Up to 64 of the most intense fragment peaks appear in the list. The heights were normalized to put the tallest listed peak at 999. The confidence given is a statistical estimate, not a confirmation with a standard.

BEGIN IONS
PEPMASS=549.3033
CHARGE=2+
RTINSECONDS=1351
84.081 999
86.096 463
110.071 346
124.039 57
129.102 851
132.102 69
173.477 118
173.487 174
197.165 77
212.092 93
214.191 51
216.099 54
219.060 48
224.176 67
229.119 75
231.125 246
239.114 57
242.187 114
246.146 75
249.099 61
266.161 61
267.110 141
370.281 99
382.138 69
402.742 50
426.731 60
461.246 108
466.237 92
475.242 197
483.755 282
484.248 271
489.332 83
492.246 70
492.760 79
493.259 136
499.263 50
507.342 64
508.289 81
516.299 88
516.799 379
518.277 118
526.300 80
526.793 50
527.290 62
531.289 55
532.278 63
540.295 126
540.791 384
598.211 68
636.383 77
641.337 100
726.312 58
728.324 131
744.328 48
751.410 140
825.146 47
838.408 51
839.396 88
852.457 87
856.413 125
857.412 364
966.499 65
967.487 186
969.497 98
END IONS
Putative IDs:
1. KIKHEDTNL, weak
2. KLKHEDTNL, weak
The I/L forms fit the peaks equally well.
Labelled peaks, taking the likeliest candidate: [(84.081, "imm. K-NH3"), (86.096, "imm. L/I"), (540.791, "precursor-NH3++"), (110.071, "imm. H"), (483.755, "b8++"), (475.242, "b8-NH3++"), (751.410, "b6"), (728.324, "y6"), (540.295, "precursor-H2O++"), (856.413, "y7"), (242.187, "b2"), (370.281, "b3"), (969.497, "y8"), (839.396, "y7-NH3"), (852.457, "b7"), (489.332, "b4-H2O"), (508.289, "int. IKHE"), (636.383, "b5"), (246.146, "y2"), (229.119, "y2-NH3"), (132.102, "y1"), (382.138, "int. HED"), (224.176, "b2-H2O"), (966.499, "b8"), (507.342, "b4"), (426.731, "b7++"), (838.408, "y7-H2O"), (214.191, "a2")]

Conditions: Sample source (organism): Homo sapiens. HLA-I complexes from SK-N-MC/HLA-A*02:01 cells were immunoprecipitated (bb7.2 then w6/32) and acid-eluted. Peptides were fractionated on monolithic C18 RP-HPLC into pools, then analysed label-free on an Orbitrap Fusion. Conditions of this sample: run type: fraction series; strain: SK-N-MC expressing HLA-A*02:01; material: cells; health: Ewing sarcoma; treatment: interferon gamma; dose: 100 IU/mL; time: 24 h; extract: HLA class I peptides (bb7.2 immunoprecipitation); fraction: 1. Was there a digestion step? No, the peptides were measured without protease treatment. The instrument in this experiment was Orbitrap Fusion; ions were fragmented by HCD.